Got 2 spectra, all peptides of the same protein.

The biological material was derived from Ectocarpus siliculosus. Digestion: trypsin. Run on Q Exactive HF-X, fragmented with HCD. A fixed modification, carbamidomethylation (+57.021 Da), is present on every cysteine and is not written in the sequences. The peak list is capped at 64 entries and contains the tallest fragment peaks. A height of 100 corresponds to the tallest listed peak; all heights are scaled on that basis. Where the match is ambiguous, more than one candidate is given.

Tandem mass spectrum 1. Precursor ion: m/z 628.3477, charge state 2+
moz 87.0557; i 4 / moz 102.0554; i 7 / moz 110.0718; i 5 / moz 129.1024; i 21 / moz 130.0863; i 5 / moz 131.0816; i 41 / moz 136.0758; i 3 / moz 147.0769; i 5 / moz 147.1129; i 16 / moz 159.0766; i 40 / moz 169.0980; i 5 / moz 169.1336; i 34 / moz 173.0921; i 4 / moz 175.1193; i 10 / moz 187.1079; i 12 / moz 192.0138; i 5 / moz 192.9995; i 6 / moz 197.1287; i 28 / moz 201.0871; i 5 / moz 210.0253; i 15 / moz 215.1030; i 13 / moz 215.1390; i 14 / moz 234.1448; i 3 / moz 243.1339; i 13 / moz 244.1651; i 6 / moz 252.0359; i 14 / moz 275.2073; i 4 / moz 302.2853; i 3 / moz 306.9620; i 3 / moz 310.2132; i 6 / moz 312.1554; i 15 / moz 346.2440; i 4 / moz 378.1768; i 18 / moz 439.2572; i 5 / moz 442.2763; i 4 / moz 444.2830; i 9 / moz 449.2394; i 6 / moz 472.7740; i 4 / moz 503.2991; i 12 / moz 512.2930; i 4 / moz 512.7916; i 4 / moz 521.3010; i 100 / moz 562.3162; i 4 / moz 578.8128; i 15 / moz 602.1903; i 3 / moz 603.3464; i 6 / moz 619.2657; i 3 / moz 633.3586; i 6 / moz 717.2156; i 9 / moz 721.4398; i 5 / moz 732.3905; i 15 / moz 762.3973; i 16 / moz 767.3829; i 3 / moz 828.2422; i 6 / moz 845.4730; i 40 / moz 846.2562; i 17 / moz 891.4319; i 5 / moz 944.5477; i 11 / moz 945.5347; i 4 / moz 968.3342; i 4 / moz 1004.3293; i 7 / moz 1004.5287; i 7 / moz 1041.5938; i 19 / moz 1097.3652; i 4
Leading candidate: VDPVLEQEAKK 0.99
Identified fragments: 102.06 -> immonium E, 129.10 -> y1-H2O, 130.09 -> y1-NH3, 147.11 -> y1, 187.11 -> a2, 215.10 -> b2, 275.21 -> y2, 310.21 -> int PVL, 312.16 -> b3, 346.24 -> y3, 439.26 -> int PVLE, 472.77 -> y8^2, 512.29 -> y9-H2O^2, 512.79 -> y9-NH3^2, 521.30 -> y9^2, 578.81 -> y10^2, 603.35 -> y5, 732.39 -> y6, 845.47 -> y7, 944.55 -> y8, 1041.59 -> y9

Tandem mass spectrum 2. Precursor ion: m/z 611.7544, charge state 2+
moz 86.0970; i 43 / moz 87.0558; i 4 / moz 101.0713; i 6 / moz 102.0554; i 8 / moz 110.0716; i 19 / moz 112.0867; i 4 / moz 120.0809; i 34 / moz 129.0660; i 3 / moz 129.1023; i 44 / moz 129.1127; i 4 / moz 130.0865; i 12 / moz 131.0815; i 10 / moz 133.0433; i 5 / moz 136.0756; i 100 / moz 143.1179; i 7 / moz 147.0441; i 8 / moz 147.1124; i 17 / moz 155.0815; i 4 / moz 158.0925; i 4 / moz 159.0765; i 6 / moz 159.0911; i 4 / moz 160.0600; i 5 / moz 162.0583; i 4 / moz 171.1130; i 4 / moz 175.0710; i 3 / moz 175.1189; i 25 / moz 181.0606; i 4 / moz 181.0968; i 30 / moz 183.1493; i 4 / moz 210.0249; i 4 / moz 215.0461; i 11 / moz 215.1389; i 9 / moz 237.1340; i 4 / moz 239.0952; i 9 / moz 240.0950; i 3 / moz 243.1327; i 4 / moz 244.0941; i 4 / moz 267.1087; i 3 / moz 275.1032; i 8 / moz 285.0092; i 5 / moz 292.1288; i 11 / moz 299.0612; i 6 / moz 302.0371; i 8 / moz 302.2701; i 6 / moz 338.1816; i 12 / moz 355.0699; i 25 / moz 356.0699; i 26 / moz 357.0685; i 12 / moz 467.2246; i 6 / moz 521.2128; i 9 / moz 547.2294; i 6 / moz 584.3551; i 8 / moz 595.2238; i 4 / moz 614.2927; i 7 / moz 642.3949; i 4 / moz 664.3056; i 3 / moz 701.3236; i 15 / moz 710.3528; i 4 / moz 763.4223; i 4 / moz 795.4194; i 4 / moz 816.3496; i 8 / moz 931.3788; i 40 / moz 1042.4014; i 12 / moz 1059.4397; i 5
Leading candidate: YQDDSFEYR 0.99
Identified fragments: 101.07 -> immonium Q, 102.06 -> immonium E, 112.09 -> immonium R-NH3, 120.08 -> immonium F, 129.11 -> immonium R, 136.08 -> immonium Y, 158.09 -> y1-NH3, 175.12 -> y1, 244.09 -> int QD, 275.10 -> b2-NH3, 292.13 -> b2, 338.18 -> y2, 467.22 -> y3, 521.21 -> y8-H2O^2, 614.29 -> y4, 701.32 -> y5, 816.35 -> y6, 931.38 -> y7, 1042.40 -> y8-NH3, 1059.44 -> y8

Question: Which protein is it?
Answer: Cyclin-dependent kinases regulatory subunit (Esi_0085_0076, D7G7T5).

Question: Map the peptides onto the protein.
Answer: YQDDSFEYR (11-19), VDPVLEQEAKK (81-91).

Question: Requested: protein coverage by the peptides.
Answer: The sequence coverage is 20 of 112 residues, equal to 18%.